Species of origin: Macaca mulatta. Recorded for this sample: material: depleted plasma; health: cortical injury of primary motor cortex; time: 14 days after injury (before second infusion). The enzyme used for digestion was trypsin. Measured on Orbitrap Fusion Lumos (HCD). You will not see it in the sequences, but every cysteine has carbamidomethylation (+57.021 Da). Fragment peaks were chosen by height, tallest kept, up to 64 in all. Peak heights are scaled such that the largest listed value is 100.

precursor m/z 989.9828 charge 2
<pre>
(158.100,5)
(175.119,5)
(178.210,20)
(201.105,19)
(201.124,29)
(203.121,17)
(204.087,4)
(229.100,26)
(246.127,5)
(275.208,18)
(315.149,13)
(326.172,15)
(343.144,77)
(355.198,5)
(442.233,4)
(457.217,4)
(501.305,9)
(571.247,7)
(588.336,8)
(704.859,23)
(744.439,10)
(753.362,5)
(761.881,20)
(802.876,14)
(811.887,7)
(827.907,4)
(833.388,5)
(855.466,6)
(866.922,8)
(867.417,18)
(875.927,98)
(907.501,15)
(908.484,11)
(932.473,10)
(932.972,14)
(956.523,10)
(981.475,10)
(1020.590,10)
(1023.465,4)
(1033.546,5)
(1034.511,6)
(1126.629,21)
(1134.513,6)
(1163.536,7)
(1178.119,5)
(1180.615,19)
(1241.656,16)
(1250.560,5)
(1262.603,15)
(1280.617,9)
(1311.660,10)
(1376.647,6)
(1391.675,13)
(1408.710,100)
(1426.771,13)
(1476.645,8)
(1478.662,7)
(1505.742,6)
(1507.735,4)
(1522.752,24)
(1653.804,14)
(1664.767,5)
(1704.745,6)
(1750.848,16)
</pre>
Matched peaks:
  275.208 y2
  501.305 y4
  588.336 y5
  744.439 y6
  907.501 y7
  1020.590 y8
  1180.615 y9
  1311.660 y10
  1408.710 y11
  704.859 y11²⁺
  1522.752 y12
  761.881 y12²⁺
  1653.804 y13
  1750.848 y14
  875.927 y14²⁺
  932.473 y15²⁺
  326.172 b3
  457.217 b4
  1478.662 b12
  1704.745 b14
  1391.675 y11-NH3
  753.362 y12-NH3²⁺
  866.922 y14-H2O²⁺
  867.417 y14-NH3²⁺
  201.124 a2
  981.475 precursor-NH3²⁺
  201.105 PM-CO internal
  229.100 PM internal
  343.144 PMN internal
  355.198 PEK internal
  442.233 SPEK internal
  932.972 y15²⁺ M+1
Sequence: DIPMNPMCIYRSPEKK
Estimated confidence: confident, 99%
Formula: C85H139N23O25S3 | Calculated monoisotopic mass: 1977.9475 Da | Precursor error: +1.8 ppm | Intensity explained: 71% | Bonds covered: 13 of 15 | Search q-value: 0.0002
Probably co-isolated: MVQQECKHFQNLGKDGLTYQYLIR (3+), giving y1 175.119, y7 956.523, y9 1126.629, y10 1241.656, y12 1426.771